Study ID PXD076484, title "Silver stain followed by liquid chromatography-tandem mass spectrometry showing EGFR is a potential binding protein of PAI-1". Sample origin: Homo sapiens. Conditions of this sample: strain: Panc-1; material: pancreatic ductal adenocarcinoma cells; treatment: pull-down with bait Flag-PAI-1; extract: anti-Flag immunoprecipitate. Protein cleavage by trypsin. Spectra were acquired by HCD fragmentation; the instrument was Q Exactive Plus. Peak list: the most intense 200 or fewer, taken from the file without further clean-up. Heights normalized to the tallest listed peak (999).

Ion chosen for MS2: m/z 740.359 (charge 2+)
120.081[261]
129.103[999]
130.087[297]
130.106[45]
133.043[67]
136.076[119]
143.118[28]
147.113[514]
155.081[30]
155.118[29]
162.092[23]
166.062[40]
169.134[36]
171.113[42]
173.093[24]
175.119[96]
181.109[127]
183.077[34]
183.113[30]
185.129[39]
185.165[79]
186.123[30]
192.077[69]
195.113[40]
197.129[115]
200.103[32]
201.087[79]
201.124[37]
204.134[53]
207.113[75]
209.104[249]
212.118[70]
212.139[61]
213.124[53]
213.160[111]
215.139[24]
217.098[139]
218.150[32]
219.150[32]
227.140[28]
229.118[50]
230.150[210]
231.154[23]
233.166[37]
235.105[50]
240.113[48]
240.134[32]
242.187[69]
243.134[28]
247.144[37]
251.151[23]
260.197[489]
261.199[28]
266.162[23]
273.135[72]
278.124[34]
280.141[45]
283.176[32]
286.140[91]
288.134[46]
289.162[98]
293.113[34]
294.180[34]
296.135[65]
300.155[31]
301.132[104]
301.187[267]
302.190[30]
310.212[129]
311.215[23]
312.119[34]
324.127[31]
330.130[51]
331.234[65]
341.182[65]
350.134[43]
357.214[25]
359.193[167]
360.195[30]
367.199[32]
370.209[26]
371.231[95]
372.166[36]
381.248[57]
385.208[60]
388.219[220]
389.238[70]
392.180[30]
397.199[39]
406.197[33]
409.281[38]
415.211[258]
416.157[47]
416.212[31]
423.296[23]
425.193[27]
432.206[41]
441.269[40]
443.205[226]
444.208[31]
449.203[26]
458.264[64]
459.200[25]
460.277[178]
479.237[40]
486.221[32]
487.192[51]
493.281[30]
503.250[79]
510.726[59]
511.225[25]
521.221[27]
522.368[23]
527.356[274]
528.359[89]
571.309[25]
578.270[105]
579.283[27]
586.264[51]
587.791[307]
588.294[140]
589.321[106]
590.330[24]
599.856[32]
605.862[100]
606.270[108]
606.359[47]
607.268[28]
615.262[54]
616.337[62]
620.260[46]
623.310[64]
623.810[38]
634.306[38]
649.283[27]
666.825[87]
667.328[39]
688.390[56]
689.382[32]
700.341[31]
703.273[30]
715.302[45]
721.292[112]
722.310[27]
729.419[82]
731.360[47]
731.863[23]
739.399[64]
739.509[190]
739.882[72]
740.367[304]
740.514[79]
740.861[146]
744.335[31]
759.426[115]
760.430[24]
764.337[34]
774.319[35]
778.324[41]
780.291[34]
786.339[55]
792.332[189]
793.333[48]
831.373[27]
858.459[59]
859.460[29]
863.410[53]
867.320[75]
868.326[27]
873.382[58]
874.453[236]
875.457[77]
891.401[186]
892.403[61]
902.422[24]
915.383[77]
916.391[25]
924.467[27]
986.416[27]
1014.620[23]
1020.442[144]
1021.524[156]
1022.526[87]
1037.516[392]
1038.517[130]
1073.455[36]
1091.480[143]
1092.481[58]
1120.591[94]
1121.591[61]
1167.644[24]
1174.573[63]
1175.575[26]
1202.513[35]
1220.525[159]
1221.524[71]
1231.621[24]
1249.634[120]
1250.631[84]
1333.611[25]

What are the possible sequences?
FSAHYDAVEAELK
How sure: 0.99

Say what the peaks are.
129.10 -> y1-H2O | 147.11 -> y1 | 260.20 -> y2 | 1037.52 -> y9 | 587.79 -> y10++ | 130.09 -> y1-NH3 | 120.08 -> imm(F) | 415.21 -> a4 | 209.10 -> internal-AH | 874.45 -> y8 | 443.21 -> b4 | 792.33 -> b7 | 891.40 -> b8 | 460.28 -> y4 | 1220.53 -> b11 | 1020.44 -> b9 | 1091.48 -> b10 | 588.29 -> y10++ isotope | 217.10 -> b2-H2O | 1038.52 -> y9 isotope | 181.11 -> internal-AH-CO | 136.08 -> imm(Y) | 759.43 -> y7 | 721.29 -> b6 | 606.27 -> b5 | 589.32 -> y5 | 578.27 -> a5 | 301.13 -> internal-HY | 371.23 -> y3-H2O | 286.14 -> internal-DAV | 666.83 -> y12++ | 201.09 -> internal-EA | 875.46 -> y8 isotope | 207.11 -> a2 | 273.14 -> internal-HY-CO | 1221.52 -> b11 isotope | 389.24 -> y3 | 242.19 -> y2-H2O | 296.14 -> internal-SAH | 623.31 -> y11++ | 1174.57 -> y10 | 892.40 -> b8 isotope | 510.73 -> b9++ | 873.38 -> b8-H2O | 1092.48 -> b10 isotope | 688.39 -> y6 | 863.41 -> a8 | 330.13 -> internal-EAE | 487.19 -> internal-AHYD | 229.12 -> internal-VE | 235.11 -> b2 | 793.33 -> b7 isotope | 416.16 -> internal-HYD | 731.36 -> prec-H2O++ | 288.13 -> b3-H2O | 130.11 -> y1-H2O isotope | 350.13 -> internal-YDA | 171.11 -> internal-AV | 667.33 -> y12++ isotope | 623.81 -> y11++ isotope | 201.12 -> internal-VE-CO | 372.17 -> internal-AHY | 1202.51 -> b11-H2O | 774.32 -> b7-H2O | 183.08 -> internal-EA-H2O | 764.34 -> a7 | 278.12 -> internal-SAH-H2O | 312.12 -> internal-EAE-H2O | 444.21 -> b4 isotope | 300.16 -> internal-AVE | 416.21 -> a4 isotope | 261.20 -> y2 isotope | 607.27 -> b5 isotope | 143.12 -> internal-AV-CO | 243.13 -> internal-EL | 425.19 -> b4-H2O | 579.28 -> y10-NH3++ | 449.20 -> internal-YDAV | 1175.58 -> y10 isotope | 459.20 -> internal-SAHY | 1333.61 -> b12 | 571.31 -> y5-H2O | 511.23 -> b9++ isotope | 760.43 -> y7 isotope | 590.33 -> y5 isotope | 173.09 -> internal-EA-CO | 215.14 -> internal-EL-CO | 731.86 -> prec-H2O++ isotope
Looks chimeric with: TKEVYELLDSPGK [z=2] - 204.13 -> y2 | 230.15 -> b2 | 301.19 -> y3 | 359.19 -> b3 | 388.22 -> y4 | 458.26 -> b4 | 503.25 -> y5 | 729.42 -> y7 | 858.46 -> y8 | 1021.52 -> y9 | 1120.59 -> y10 | 1249.63 -> y11